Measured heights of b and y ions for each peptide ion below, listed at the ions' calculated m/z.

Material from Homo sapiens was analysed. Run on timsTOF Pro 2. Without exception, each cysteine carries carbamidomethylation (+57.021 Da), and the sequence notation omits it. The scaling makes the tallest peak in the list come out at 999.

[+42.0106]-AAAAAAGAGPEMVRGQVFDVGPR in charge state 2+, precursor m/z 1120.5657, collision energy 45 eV
-----
- ion at 272.172, 999 (y2)
- ion at 329.193, 999 (y3)
- ion at 428.262, 915 (y4)
- ion at 526.262, 169 (b7)
- ion at 690.357, 830 (y6)
- ion at 974.505, 872 (y9)
- ion at 1110.525, 647 (b13)
-----

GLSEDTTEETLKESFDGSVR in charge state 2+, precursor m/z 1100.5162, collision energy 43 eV
-----
- ion at 418.241, 420 (y4)
- ion at 533.268, 999 (y5)
- ion at 767.368, 500 (y7)
- ion at 962.395, 979 (b9)
- ion at 1063.443, 579 (b10)
- ion at 1137.590, 200 (y10)
- ion at 1304.622, 819 (b12)
-----

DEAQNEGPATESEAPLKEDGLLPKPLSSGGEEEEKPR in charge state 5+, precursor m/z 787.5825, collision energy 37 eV
-----
- ion at 245.077, 370 (b2)
- ion at 272.172, 642 (y2)
- ion at 316.114, 926 (b3)
- ion at 444.173, 344 (b4)
- ion at 487.233, 635 (y8^2+)
- ion at 515.744, 410 (y9^2+)
- ion at 529.309, 476 (y4)
- ion at 558.215, 238 (b5)
- ion at 602.776, 529 (y11^2+)
- ion at 658.352, 324 (y5)
- ion at 687.258, 556 (b6)
- ion at 707.844, 999 (y13^2+)
- ion at 744.279, 430 (b7)
- ion at 787.394, 384 (y6)
- ion at 820.418, 364 (y15^2+)
- ion at 876.960, 337 (y16^2+)
- ion at 884.405, 165 (b17^2+)
- ion at 916.437, 165 (y7)
- ion at 933.502, 318 (y17^2+)
- ion at 1019.526, 331 (y19^2+)
- ion at 1030.480, 179 (y9)
- ion at 1117.512, 278 (y10)
- ion at 1148.095, 66 (y21^2+)
- ion at 1204.544, 232 (y11)
- ion at 1414.681, 66 (y13)
-----

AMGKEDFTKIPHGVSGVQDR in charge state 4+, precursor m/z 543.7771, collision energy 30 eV
-----
- ion at 388.201, 142 (b4)
- ion at 418.204, 442 (y3)
- ion at 477.741, 690 (y9^2+)
- ion at 517.244, 203 (b5)
- ion at 517.273, 147 (y4)
- ion at 526.268, 738 (y10^2+)
- ion at 561.287, 147 (b10^2+)
- ion at 574.294, 938 (y5)
- ion at 582.810, 189 (y11^2+)
- ion at 632.271, 245 (b6)
- ion at 646.857, 367 (y12^2+)
- ion at 661.326, 999 (y6)
- ion at 678.342, 231 (b12^2+)
- ion at 697.381, 142 (y13^2+)
- ion at 706.853, 195 (b13^2+)
- ion at 760.395, 95 (y7)
- ion at 770.915, 237 (y14^2+)
- ion at 779.339, 195 (b7)
- ion at 817.416, 506 (y8)
- ion at 828.414, 81 (b16^2+)
- ion at 828.429, 314 (y15^2+)
- ion at 880.387, 106 (b8)
- ion at 892.950, 401 (y16^2+)
- ion at 954.475, 159 (y9)
- ion at 985.508, 125 (y18^2+)
- ion at 1008.482, 122 (b9)
- ion at 1051.528, 175 (y10)
- ion at 1121.566, 28 (b10)
- ion at 1164.612, 114 (y11)
- ion at 1292.707, 64 (y12)
- ion at 1655.821, 61 (b16)
-----

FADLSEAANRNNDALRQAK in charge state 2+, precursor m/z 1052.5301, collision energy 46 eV
-----
- ion at 346.208, 985 (y3)
- ion at 686.431, 999 (y6)
- ion at 734.336, 771 (b7)
- ion at 1029.544, 143 (y9)
- ion at 1418.630, 357 (b13)
-----

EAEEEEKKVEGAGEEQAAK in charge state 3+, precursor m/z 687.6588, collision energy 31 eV
-----
- ion at 330.130, 590 (b3)
- ion at 417.246, 400 (y4)
- ion at 459.172, 885 (b4)
- ion at 536.761, 752 (b9^2+)
- ion at 546.288, 523 (y5)
- ion at 601.283, 970 (b10^2+)
- ion at 608.812, 609 (y12^2+)
- ion at 629.794, 561 (b11^2+)
- ion at 665.312, 638 (b12^2+)
- ion at 672.859, 476 (y13^2+)
- ion at 675.331, 304 (y6)
- ion at 717.257, 438 (b6)
- ion at 732.352, 105 (y7)
- ion at 737.381, 476 (y14^2+)
- ion at 801.902, 266 (y15^2+)
- ion at 803.389, 923 (y8)
- ion at 845.352, 761 (b7)
- ion at 860.411, 723 (y9)
- ion at 866.423, 514 (y16^2+)
- ion at 922.413, 485 (b17^2+)
- ion at 930.945, 999 (y17^2+)
- ion at 973.447, 409 (b8)
- ion at 989.453, 999 (y10)
- ion at 1072.516, 190 (b9)
- ion at 1088.522, 733 (y11)
- ion at 1216.617, 95 (y12)
-----

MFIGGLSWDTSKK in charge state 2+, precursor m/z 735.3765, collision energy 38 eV
-----
- ion at 279.116, 999 (b2)
- ion at 362.240, 280 (y3)
- ion at 392.200, 458 (b3)
- ion at 449.222, 159 (b4)
- ion at 463.287, 276 (y4)
- ion at 506.243, 272 (b5)
- ion at 578.314, 208 (y5)
- ion at 619.327, 261 (b6)
- ion at 706.359, 102 (b7)
- ion at 764.394, 288 (y6)
- ion at 851.426, 340 (y7)
- ion at 892.439, 155 (b8)
- ion at 964.510, 155 (y8)
- ion at 1007.466, 42 (b9)
- ion at 1021.531, 307 (y9)
- ion at 1078.553, 942 (y10)
- ion at 1108.513, 155 (b10)
- ion at 1191.637, 556 (y11)
- ion at 1195.545, 38 (b11)
- ion at 1323.640, 38 (b12)
- ion at 1338.705, 42 (y12)
-----

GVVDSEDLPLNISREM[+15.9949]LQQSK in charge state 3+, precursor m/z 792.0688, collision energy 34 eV
-----
- ion at 256.166, 229 (b3)
- ion at 362.203, 397 (y3)
- ion at 371.193, 579 (b4)
- ion at 440.216, 182 (y7^2+)
- ion at 458.225, 383 (b5)
- ion at 490.262, 107 (y4)
- ion at 518.266, 210 (y8^2+)
- ion at 561.782, 187 (y9^2+)
- ion at 587.267, 238 (b6)
- ion at 618.324, 406 (y10^2+)
- ion at 675.346, 299 (y11^2+)
- ion at 702.294, 275 (b7)
- ion at 731.888, 280 (y12^2+)
- ion at 780.414, 574 (y13^2+)
- ion at 812.912, 336 (b15^2+)
- ion at 815.378, 261 (b8)
- ion at 836.956, 168 (y14^2+)
- ion at 886.430, 290 (b16^2+)
- ion at 894.470, 271 (y15^2+)
- ion at 958.991, 392 (y16^2+)
- ion at 1002.507, 686 (y17^2+)
- ion at 1007.002, 191 (b18^2+)
- ion at 1025.515, 93 (b10)
- ion at 1060.020, 999 (y18^2+)
- ion at 1071.031, 210 (b19^2+)
- ion at 1109.555, 537 (y19^2+)
- ion at 1114.547, 247 (b20^2+)
- ion at 1122.557, 275 (y9)
- ion at 1139.558, 243 (b11)
- ion at 1252.642, 177 (b12)
- ion at 1349.684, 117 (y11)
- ion at 1462.768, 257 (y12)
-----

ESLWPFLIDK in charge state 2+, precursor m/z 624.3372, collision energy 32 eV
-----
- ion at 217.082, 114 (b2)
- ion at 262.140, 31 (y2)
- ion at 330.166, 32 (b3)
- ion at 375.224, 92 (y3)
- ion at 488.308, 190 (y4)
- ion at 516.245, 186 (b4)
- ion at 635.376, 126 (y5)
- ion at 732.429, 999 (y6)
- ion at 760.366, 88 (b6)
- ion at 918.508, 192 (y7)
- ion at 1031.592, 149 (y8)
- ion at 1118.625, 73 (y9)
-----

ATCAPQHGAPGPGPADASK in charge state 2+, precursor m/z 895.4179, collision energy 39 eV
-----
- ion at 333.123, 999 (b3)
- ion at 420.209, 826 (y4)
- ion at 645.320, 506 (y7)
- ion at 742.373, 146 (y8)
- ion at 766.330, 773 (b7)
- ion at 823.352, 639 (b8)
- ion at 894.389, 546 (b9)
- ion at 896.447, 613 (y10)
- ion at 1024.506, 666 (y12)
- ion at 1386.676, 266 (y15)
-----

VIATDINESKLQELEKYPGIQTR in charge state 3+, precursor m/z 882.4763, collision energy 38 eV
-----
- ion at 284.197, 562 (b3)
- ion at 336.195, 562 (y6^2+)
- ion at 385.245, 262 (b4)
- ion at 404.225, 649 (y3)
- ion at 500.271, 662 (b5)
- ion at 517.309, 437 (y4)
- ion at 613.356, 737 (b6)
- ion at 671.383, 874 (y6)
- ion at 721.380, 425 (b13^2+)
- ion at 777.922, 400 (b14^2+)
- ion at 787.930, 125 (y13^2+)
- ion at 834.447, 337 (y7)
- ion at 842.444, 537 (b15^2+)
- ion at 856.441, 637 (b8)
- ion at 895.494, 537 (y15^2+)
- ion at 943.473, 624 (b9)
- ion at 960.015, 999 (y16^2+)
- ion at 962.542, 774 (y8)
- ion at 988.023, 562 (b17^2+)
- ion at 1017.037, 812 (y17^2+)
- ion at 1073.579, 849 (y18^2+)
- ion at 1091.584, 712 (y9)
- ion at 1131.092, 812 (y19^2+)
- ion at 1181.616, 899 (y20^2+)
- ion at 1204.668, 125 (y10)
- ion at 1217.135, 512 (y21^2+)
- ion at 1461.770, 475 (y12)
-----

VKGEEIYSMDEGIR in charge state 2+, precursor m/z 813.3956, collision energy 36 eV
-----
- ion at 345.224, 879 (y3)
- ion at 414.235, 583 (b4)
- ion at 474.267, 823 (y4)
- ion at 543.277, 999 (b5)
- ion at 656.361, 481 (b6)
- ion at 720.334, 416 (y6)
- ion at 807.367, 416 (y7)
- ion at 819.425, 111 (b7)
- ion at 906.457, 416 (b8)
- ion at 970.430, 546 (y8)
- ion at 1037.497, 426 (b9)
- ion at 1083.514, 870 (y9)
- ion at 1152.524, 490 (b10)
- ion at 1212.557, 453 (y10)
- ion at 1338.588, 324 (b12)
- ion at 1341.599, 92 (y11)
- ion at 1398.621, 407 (y12)
-----